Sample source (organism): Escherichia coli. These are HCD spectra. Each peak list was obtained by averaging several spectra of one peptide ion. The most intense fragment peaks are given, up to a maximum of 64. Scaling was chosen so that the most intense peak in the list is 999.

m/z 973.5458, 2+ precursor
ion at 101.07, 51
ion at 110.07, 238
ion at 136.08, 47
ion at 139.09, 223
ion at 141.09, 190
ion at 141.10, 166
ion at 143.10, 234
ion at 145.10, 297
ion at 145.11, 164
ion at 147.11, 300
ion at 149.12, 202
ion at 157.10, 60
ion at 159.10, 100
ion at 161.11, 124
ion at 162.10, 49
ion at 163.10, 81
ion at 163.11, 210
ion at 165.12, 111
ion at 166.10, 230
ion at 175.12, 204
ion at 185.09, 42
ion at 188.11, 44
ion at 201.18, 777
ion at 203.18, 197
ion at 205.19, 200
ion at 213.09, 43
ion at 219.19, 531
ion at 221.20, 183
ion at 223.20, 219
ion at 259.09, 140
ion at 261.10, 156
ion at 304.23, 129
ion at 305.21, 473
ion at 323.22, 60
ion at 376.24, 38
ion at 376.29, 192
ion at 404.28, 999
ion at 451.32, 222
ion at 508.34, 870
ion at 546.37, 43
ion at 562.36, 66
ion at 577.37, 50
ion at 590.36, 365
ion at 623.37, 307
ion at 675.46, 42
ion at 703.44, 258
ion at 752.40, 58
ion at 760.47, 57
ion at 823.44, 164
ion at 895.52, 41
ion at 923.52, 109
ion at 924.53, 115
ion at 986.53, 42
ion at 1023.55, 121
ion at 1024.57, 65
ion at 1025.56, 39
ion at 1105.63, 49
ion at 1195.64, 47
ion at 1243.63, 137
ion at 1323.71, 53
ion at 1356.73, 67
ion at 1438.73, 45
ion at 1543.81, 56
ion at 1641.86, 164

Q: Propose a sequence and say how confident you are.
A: (itraq8)-VWLGYTVAEN(deam)GK(itraq8)
Certainty: very high

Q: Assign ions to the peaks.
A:
451.32  y1
508.34  y2
623.37  y3
752.40  y4
823.44  y5
1023.55  y7
1243.63  y9
1356.73  y10
404.28  b1
590.36  b2
703.44  b3
760.47  b4
923.52  b5
1024.57  b6
1323.71  b9
1438.73  b10
1105.63  b7-H2O
376.29  a1
562.36  a2
675.46  a3
895.52  a5
136.08  immonium Y
305.21  intact tag
924.53  b5 isotope
1025.56  b6 isotope

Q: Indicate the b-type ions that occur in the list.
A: b1, b2, b3, b4, b5, b6, b9 and b10.

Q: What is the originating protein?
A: Sulfur acceptor protein CsdE (csdE, P0AGF2), residues 65 to 76.

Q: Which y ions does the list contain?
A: y1, y2, y3, y4, y5, y7, y9 and y10.